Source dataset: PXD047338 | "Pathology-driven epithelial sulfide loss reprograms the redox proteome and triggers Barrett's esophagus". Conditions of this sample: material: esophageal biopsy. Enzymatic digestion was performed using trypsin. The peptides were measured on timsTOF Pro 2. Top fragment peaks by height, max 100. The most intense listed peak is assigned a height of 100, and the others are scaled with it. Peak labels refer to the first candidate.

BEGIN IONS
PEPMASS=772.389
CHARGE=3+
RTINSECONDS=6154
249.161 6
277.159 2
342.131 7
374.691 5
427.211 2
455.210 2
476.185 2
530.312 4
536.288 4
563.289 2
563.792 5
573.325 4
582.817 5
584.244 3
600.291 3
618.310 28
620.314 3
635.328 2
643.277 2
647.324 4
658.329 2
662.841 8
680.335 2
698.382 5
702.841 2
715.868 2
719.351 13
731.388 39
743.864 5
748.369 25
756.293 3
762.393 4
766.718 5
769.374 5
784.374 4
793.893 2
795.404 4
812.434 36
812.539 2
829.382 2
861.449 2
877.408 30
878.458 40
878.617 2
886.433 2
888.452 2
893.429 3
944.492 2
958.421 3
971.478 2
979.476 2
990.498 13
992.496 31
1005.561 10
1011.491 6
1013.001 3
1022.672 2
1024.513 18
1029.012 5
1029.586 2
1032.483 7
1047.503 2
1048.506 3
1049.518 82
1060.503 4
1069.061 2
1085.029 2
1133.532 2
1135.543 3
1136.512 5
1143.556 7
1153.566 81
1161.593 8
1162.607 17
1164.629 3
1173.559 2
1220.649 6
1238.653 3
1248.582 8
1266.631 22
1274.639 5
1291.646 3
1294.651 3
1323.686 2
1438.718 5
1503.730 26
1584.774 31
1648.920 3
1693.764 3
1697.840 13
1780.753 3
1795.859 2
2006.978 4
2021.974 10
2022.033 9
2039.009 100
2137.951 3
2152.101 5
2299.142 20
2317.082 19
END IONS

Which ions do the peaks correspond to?
618.31 -> y5, 731.39 -> y6, 878.46 -> y7, 992.50 -> y8, 1049.52 -> y9, 1162.61 -> y10, 1291.65 -> y11, 1503.73 -> y13, 893.43 -> y16++, 2039.01 -> y18, 2152.10 -> y19, 277.16 -> b2, 530.31 -> b4, 812.43 -> b7, 1024.51 -> b9, 1153.57 -> b10, 1266.63 -> b11, 1323.69 -> b12, 719.35 -> b13++, 1584.77 -> b14, 1697.84 -> b15, 971.48 -> b17++, 1085.03 -> b19++, 600.29 -> y5-H2O, 861.45 -> y7-NH3, 1032.48 -> y9-NH3, 1274.64 -> y11-NH3, 743.86 -> y13-NH3++, 2021.97 -> y18-NH3, 1011.49 -> y18-NH3++, 795.40 -> b7-NH3, 1135.54 -> b10-H2O, 784.37 -> b14-NH3++, 1795.86 -> b16-NH3, 249.16 -> a2, 1238.65 -> a11, 766.72 -> precursor-NH3+++, 455.21 -> internal PDEI, 536.29 -> internal PRPAN

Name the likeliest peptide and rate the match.
- YLPRPANPDEIGNFIDENLK	0.99

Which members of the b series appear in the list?
b2, b4, b7, b9, b10, b11, b12, b13, b14, b15, b17 and b19.